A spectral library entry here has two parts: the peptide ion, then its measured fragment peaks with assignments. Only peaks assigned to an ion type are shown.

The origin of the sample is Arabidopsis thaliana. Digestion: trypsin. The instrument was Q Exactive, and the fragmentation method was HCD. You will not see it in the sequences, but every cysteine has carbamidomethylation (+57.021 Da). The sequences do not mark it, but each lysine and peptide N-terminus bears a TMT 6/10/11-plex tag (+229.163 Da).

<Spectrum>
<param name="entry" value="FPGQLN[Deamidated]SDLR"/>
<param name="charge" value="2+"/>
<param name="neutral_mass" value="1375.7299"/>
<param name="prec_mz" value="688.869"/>
<peaks>
<pt mz="112.086" rel="3" assignment="imm(R-NH3)"/>
<pt mz="120.080" rel="5" assignment="imm(F)"/>
<pt mz="158.092" rel="7" assignment="y1-NH3"/>
<pt mz="175.118" rel="29" assignment="y1"/>
<pt mz="230.169" rel="75" assignment="tag ion"/>
<pt mz="271.175" rel="7" assignment="y2-NH3"/>
<pt mz="283.138" rel="9" assignment="internal-PGQ"/>
<pt mz="288.201" rel="100" assignment="y2"/>
<pt mz="318.092" rel="2" assignment="internal-N[Deamidated]SD"/>
<pt mz="349.242" rel="23" assignment="a1"/>
<pt mz="377.237" rel="29" assignment="b1"/>
<pt mz="396.222" rel="3" assignment="internal-PGQL"/>
<pt mz="431.173" rel="2" assignment="internal-LN[Deamidated]SD"/>
<pt mz="490.258" rel="30" assignment="y4"/>
<pt mz="511.244" rel="5" assignment="internal-PGQLN[Deamidated]"/>
<pt mz="531.310" rel="4" assignment="b3"/>
<pt mz="587.278" rel="3" assignment="y5-H2O"/>
<pt mz="588.261" rel="3" assignment="y5-NH3"/>
<pt mz="605.285" rel="11" assignment="y5"/>
<pt mz="631.374" rel="5" assignment="a4"/>
<pt mz="659.364" rel="13" assignment="b4"/>
<pt mz="718.365" rel="2" assignment="y6"/>
<pt mz="744.465" rel="2" assignment="a5"/>
<pt mz="772.450" rel="5" assignment="b5"/>
<pt mz="887.478" rel="12" assignment="b6"/>
<pt mz="903.448" rel="3" assignment="y8"/>
<pt mz="956.507" rel="3" assignment="b7-H2O"/>
<pt mz="982.496" rel="2" assignment="y9-H2O"/>
<pt mz="983.484" rel="2" assignment="y9-H2O 13C"/>
<pt mz="1000.501" rel="22" assignment="y9"/>
<pt mz="1089.536" rel="13" assignment="b8"/>
</peaks>
</Spectrum>
Conf.: 99%

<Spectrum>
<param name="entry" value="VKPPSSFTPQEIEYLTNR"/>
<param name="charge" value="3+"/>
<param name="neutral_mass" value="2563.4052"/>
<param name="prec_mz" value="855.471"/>
<peaks>
<pt mz="120.081" rel="20" assignment="imm(F)"/>
<pt mz="136.075" rel="11" assignment="imm(Y)"/>
<pt mz="175.118" rel="26" assignment="y1"/>
<pt mz="226.119" rel="14" assignment="internal-PQ"/>
<pt mz="230.169" rel="100" assignment="tag ion"/>
<pt mz="329.237" rel="29" assignment="b1"/>
<pt mz="343.751" rel="30" assignment="b2^2+"/>
<pt mz="355.160" rel="25" assignment="internal-PQE"/>
<pt mz="484.318" rel="27" assignment="b5^2+"/>
<pt mz="518.834" rel="11" assignment="b6-H2O^2+"/>
<pt mz="527.835" rel="28" assignment="b6^2+"/>
<pt mz="601.366" rel="48" assignment="b7^2+"/>
<pt mz="623.308" rel="11" assignment="y10-NH3^2+"/>
<pt mz="642.883" rel="14" assignment="b8-H2O^2+"/>
<pt mz="651.888" rel="60" assignment="b8^2+"/>
<pt mz="666.356" rel="25" assignment="y5"/>
<pt mz="686.496" rel="23" assignment="b2"/>
<pt mz="795.401" rel="26" assignment="y6"/>
<pt mz="828.980" rel="16" assignment="b11^2+"/>
<pt mz="908.479" rel="22" assignment="y7"/>
<pt mz="939.972" rel="10" assignment="y16^2+"/>
<pt mz="1037.521" rel="25" assignment="y8"/>
<pt mz="1054.665" rel="11" assignment="b6"/>
<pt mz="1165.565" rel="18" assignment="y9"/>
<pt mz="1262.645" rel="76" assignment="y10"/>
<pt mz="1302.805" rel="11" assignment="b8"/>
<pt mz="1363.702" rel="12" assignment="y11"/>
<pt mz="1781.885" rel="11" assignment="y15"/>
</peaks>
</Spectrum>
Conf.: 99%

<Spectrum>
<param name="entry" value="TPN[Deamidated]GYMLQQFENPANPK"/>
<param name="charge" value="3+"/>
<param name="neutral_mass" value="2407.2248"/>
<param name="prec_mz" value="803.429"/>
<peaks>
<pt mz="120.083" rel="32" assignment="imm(F)"/>
<pt mz="136.078" rel="14" assignment="imm(Y)"/>
<pt mz="230.174" rel="64" assignment="tag ion"/>
<pt mz="283.144" rel="8" assignment="internal-NPA"/>
<pt mz="331.224" rel="18" assignment="b1"/>
<pt mz="376.283" rel="35" assignment="y1"/>
<pt mz="378.241" rel="7" assignment="y5^2+"/>
<pt mz="473.336" rel="100" assignment="y2"/>
<pt mz="543.310" rel="12" assignment="b3"/>
<pt mz="587.379" rel="20" assignment="y3"/>
<pt mz="600.334" rel="10" assignment="b4"/>
<pt mz="658.418" rel="10" assignment="y4"/>
<pt mz="735.397" rel="12" assignment="a5"/>
<pt mz="755.471" rel="31" assignment="y5"/>
<pt mz="763.390" rel="40" assignment="b5"/>
<pt mz="866.438" rel="7" assignment="a6"/>
<pt mz="869.511" rel="5" assignment="y6"/>
<pt mz="894.437" rel="35" assignment="b6"/>
<pt mz="1007.525" rel="16" assignment="b7"/>
<pt mz="1135.590" rel="9" assignment="b8"/>
<pt mz="1145.649" rel="6" assignment="y8"/>
</peaks>
</Spectrum>
Conf.: 98%